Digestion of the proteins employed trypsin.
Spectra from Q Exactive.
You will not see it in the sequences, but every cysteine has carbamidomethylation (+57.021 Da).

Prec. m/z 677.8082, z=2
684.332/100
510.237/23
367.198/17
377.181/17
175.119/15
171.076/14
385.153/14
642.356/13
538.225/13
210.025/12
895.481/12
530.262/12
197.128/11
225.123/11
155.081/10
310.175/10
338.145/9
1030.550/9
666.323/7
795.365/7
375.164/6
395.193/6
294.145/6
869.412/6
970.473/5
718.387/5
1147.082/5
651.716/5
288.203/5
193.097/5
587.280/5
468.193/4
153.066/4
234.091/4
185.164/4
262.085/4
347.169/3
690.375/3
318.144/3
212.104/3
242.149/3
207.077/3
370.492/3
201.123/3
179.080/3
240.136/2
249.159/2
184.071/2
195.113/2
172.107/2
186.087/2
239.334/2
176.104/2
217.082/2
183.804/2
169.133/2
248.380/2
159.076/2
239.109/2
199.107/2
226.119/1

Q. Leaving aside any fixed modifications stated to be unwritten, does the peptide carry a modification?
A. Yes, the following: cyclisation to pyroglutamate on the N-terminus.

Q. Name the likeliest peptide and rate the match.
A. (pyro)-QLCTGQPGYGYK 0.99

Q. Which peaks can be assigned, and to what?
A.
| m/z | ion |
|---|---|
| 155.081 | int. PG |
| 159.076 | int. TG |
| 186.087 | int. GQ |
| 197.128 | a2+ |
| 225.123 | b2+ |
| 226.119 | int. QP |
| 234.091 | int. CT-CO |
| 262.085 | int. CT |
| 310.175 | y2+ |
| 318.144 | int. PGY |
| 367.198 | y3+ |
| 375.164 | int. PGYG |
| 385.153 | b3+ |
| 468.193 | b4-H2O+ |
| 530.262 | y4+ |
| 538.225 | int. PGYGY |
| 587.280 | y5+ |
| 684.332 | y6+ |
| 795.365 | y7-NH3+ |
| 869.412 | y8+ |

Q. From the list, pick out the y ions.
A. y2, y3, y4, y5, y6 and y8.

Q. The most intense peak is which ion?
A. The peak at m/z 684.332 is y6+: the last 6 residues (PGYGYK), charge 1+.

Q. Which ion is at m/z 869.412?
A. m/z 869.412, ion y8+, the last 8 residues (GQPGYGYK), charge 1+.

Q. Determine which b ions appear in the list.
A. b2 and b3.